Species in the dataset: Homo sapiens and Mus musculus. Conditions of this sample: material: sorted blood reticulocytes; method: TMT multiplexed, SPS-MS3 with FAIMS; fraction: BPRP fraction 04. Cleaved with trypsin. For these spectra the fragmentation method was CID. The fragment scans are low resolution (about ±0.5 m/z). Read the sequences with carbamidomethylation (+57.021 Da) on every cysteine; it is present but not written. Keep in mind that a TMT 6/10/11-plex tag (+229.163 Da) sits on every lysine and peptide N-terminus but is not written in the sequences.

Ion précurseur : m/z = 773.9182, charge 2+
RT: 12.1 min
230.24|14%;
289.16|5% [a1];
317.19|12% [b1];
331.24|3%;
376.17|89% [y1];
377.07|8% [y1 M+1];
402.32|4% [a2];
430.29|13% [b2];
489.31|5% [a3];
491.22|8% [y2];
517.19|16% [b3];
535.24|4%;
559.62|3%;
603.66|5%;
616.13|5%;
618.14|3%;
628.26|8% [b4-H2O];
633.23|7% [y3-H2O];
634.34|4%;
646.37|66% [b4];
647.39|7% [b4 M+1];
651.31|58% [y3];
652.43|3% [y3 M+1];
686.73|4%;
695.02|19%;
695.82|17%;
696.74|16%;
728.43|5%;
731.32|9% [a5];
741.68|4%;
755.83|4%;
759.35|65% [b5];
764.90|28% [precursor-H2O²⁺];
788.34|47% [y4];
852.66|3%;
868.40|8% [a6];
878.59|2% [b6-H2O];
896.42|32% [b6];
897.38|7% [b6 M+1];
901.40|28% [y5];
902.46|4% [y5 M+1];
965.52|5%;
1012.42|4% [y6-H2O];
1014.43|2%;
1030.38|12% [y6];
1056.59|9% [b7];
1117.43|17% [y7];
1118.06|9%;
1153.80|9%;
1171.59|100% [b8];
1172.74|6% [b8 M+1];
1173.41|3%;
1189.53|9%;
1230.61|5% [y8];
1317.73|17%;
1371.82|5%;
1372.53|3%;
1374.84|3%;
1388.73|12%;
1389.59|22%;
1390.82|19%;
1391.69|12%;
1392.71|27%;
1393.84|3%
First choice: SLSELHCDK
Reliability: 99%
Other possibilities: none close
Modifications: only the fixed ones
Mass error: -0.5 ppm
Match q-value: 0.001
Cleavage: one end was not made by the enzyme
Order not shown by the fragments: none